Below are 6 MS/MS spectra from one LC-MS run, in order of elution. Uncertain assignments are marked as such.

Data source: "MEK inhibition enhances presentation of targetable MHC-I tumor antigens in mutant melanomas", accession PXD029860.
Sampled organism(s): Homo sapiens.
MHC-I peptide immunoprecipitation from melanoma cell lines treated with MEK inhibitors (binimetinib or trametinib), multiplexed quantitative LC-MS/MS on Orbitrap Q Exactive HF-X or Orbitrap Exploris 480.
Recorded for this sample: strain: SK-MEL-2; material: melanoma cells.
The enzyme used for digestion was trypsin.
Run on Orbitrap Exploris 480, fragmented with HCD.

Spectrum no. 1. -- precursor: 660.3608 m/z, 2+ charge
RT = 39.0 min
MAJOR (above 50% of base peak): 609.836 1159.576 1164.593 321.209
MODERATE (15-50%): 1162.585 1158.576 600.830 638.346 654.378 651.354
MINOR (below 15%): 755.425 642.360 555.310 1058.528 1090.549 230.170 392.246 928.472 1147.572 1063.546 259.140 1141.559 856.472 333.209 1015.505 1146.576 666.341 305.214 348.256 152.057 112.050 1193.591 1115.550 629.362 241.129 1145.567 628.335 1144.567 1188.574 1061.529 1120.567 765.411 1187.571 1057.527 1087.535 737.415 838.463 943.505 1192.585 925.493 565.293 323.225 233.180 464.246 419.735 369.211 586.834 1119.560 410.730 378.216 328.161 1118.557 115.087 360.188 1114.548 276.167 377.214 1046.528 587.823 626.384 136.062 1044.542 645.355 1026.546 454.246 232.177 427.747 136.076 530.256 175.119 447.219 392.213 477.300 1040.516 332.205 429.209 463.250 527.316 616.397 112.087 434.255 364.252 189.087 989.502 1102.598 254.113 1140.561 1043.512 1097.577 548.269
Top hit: (tmtpro)-SYVTTSTRT [0.99]
Matched peaks:
- y2, 276.167
- y3, 377.214
- y4, 464.246
- y5, 565.293
- y6, 666.341
- y7, 765.411
- y8, 928.472
- b1, 392.246
- b2, 555.310
- b3, 654.378
- b4, 755.425
- b5, 856.472
- b6, 943.505
- b8 2+, 600.830
- y2-NH3, 259.140
- y3-NH3, 360.188
- y4-NH3, 447.219
- y5-NH3, 548.269
- b4-H2O, 737.415
- b5-H2O, 838.463
- b6-H2O, 925.493
- b7-H2O, 1026.546
- a1, 364.252
- a2, 527.316
- a3, 626.384
- prec-H2O 2+, 651.354
- immonium R-NH3, 112.087
- immonium Y, 136.076
- intact tag, 305.214

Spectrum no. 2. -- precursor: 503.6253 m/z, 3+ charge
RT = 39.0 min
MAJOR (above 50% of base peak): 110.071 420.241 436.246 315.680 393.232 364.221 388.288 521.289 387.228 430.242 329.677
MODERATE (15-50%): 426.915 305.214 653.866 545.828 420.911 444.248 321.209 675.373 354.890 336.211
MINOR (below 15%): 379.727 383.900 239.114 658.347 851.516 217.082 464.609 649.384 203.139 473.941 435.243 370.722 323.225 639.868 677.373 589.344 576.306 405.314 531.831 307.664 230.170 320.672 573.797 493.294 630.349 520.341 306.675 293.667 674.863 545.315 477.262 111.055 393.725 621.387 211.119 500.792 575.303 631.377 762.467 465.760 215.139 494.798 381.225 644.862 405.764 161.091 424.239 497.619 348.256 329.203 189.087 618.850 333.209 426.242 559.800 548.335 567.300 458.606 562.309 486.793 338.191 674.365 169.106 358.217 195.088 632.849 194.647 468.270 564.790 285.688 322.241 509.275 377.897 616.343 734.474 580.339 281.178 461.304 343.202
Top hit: (tmtpro)-DTHK(tmtpro)SEIA [0.95]
Matched peaks:
- y2, 203.139
- y5, 851.516
- y7 2+, 545.315
- b1, 420.241
- b2, 521.289
- b3, 658.347
- b3 2+, 329.677
- b4 2+, 545.828
- b5 2+, 589.344
- b6 2+, 653.866
- b3-H2O 2+, 320.672
- b5-H2O 2+, 580.339
- b6-H2O 2+, 644.862
- a2, 493.294
- a3, 630.349
- prec-H2O 3+, 497.619
- int. K(tmtpro)SE-H2O, 631.377
- int. K(tmtpro)SE, 649.384
- int. K(tmtpro)SEI, 762.467
- immonium H, 110.071
- intact tag, 305.214

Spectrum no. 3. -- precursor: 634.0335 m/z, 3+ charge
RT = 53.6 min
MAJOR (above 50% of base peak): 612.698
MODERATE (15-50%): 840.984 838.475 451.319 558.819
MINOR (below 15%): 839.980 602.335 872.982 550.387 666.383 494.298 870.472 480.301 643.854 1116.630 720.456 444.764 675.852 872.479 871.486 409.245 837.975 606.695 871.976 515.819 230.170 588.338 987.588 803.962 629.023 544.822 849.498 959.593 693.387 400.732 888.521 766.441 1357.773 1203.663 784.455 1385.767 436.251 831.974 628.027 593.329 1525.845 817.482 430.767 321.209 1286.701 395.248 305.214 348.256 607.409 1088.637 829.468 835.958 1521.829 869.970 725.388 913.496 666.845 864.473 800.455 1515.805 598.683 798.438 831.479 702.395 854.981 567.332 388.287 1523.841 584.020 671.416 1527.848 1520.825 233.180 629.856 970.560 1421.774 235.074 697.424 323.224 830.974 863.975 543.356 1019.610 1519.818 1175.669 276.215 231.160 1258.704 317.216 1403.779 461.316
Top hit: (tmtpro)-RVQEAVESM(ox)VK(tmtpro) [0.99]
Matched peaks:
- y1, 451.319
- y2, 550.387
- y3, 697.424
- y4, 784.455
- y5, 913.496
- b1, 461.316
- b1 2+, 231.160
- b4, 817.482
- b4 2+, 409.245
- b5, 888.521
- b5 2+, 444.764
- b6, 987.588
- b6 2+, 494.298
- b7, 1116.630
- b7 2+, 558.819
- b8, 1203.663
- b8 2+, 602.335
- b9 2+, 675.852
- b10 2+, 725.388
- y4-CH4SO, 720.456
- y4-H2O, 766.441
- y5-CH4SO, 849.498
- y7-CH4SO, 1019.610
- b2-NH3, 543.356
- b3-NH3, 671.416
- b4-NH3, 800.455
- b4-NH3 2+, 400.732
- b5-NH3, 871.486
- b5-NH3 2+, 436.251
- b6-NH3, 970.560
- b8-H2O 2+, 593.329
- b9-CH4SO, 1286.701
- b9-H2O 2+, 666.845
- b10-CH4SO, 1385.767
- a6, 959.593
- a7, 1088.637
- a8, 1175.669
- prec-CH4SO 3+, 612.698
- prec-H2O 3+, 628.027
- intact tag, 305.214

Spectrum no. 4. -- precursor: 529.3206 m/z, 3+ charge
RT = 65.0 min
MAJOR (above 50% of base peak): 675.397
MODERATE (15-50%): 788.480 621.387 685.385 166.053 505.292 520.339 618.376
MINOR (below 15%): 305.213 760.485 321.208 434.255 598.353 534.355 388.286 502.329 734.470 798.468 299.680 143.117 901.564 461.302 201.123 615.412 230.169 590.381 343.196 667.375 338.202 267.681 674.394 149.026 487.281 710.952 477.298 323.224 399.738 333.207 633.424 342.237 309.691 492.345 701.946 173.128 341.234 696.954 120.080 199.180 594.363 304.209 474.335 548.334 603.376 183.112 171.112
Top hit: unassigned

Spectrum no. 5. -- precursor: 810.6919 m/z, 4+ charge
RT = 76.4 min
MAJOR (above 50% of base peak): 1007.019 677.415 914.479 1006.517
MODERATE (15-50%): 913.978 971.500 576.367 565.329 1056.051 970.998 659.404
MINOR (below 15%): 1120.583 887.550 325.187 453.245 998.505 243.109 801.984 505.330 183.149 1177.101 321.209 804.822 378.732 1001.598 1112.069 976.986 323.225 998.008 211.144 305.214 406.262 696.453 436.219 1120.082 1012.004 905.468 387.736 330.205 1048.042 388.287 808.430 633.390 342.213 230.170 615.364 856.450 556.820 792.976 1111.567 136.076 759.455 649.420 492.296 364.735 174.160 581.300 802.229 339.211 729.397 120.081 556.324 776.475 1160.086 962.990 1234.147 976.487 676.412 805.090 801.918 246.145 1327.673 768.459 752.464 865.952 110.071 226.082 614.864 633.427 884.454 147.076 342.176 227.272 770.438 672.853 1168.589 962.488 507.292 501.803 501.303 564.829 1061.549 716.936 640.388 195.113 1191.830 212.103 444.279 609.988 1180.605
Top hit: (tmtpro)-TVATPLNQVANPNSAIFGGARPREEVVQ [0.99]
Matched peaks:
- y1, 147.076
- y2, 246.145
- y7, 856.450
- y12 2+, 672.853
- y13 2+, 729.397
- y15 2+, 808.430
- y17 2+, 913.978
- y18 2+, 970.998
- y19 2+, 1006.517
- y20 2+, 1056.051
- y21 2+, 1120.082
- y22 2+, 1177.101
- b1, 406.262
- b2, 505.330
- b3, 576.367
- b4, 677.415
- b6, 887.550
- b7, 1001.598
- y11-NH3, 1180.605
- y12-NH3, 1327.673
- y17-NH3 2+, 905.468
- y18-NH3 2+, 962.488
- y19-NH3 2+, 998.008
- y21-NH3 2+, 1111.567
- y22-NH3 2+, 1168.589
- b4-H2O, 659.404
- a4, 649.420
- int. PL-CO, 183.149
- int. PL, 211.144
- int. NP, 212.103
- int. NQ, 243.109
- int. PLN, 325.187
- int. NQV, 342.176
- int. PLNQ, 453.245
- immonium F, 120.081
- intact tag, 305.214
- y17 2+ isotope, 914.479
- y18-NH3 2+ isotope, 962.990
- y18 2+ isotope, 971.500
- y19-NH3 2+ isotope, 998.505
- y19 2+ isotope, 1007.019
- y21-NH3 2+ isotope, 1112.069
- y21 2+ isotope, 1120.583

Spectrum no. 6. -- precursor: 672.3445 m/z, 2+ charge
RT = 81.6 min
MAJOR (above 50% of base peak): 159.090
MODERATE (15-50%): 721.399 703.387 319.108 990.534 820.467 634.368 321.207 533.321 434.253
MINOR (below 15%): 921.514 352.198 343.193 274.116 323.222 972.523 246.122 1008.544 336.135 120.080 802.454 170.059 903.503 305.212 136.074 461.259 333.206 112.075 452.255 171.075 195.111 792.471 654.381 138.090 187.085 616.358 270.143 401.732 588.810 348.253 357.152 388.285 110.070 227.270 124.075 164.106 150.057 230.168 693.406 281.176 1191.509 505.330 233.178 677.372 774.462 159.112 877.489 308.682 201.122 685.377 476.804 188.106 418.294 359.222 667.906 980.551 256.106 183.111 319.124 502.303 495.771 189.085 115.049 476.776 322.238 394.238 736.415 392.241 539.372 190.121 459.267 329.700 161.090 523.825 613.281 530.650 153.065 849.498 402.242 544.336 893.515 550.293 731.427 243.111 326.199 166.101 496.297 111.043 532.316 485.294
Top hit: (tmtpro)-EVTSVTSWM [0.99]
Matched peaks:
- y1, 150.057
- y2, 336.135
- b1, 434.253
- b2, 533.321
- b3, 634.368
- b4, 721.399
- b5, 820.467
- b6, 921.514
- b7, 1008.544
- b3-H2O, 616.358
- b4-H2O, 703.387
- b5-H2O, 802.454
- b6-H2O, 903.503
- b7-H2O, 990.534
- a2, 505.330
- a4, 693.406
- a5, 792.471
- a6, 893.515
- a7, 980.551
- int. TS-CO, 161.090
- int. TS-H2O, 171.075
- int. VT-H2O, 183.111
- int. TS, 189.085
- int. VT, 201.122
- int. SW-CO, 246.122
- int. SW-H2O, 256.106
- int. SW, 274.116
- immonium W, 159.090
- intact tag, 305.212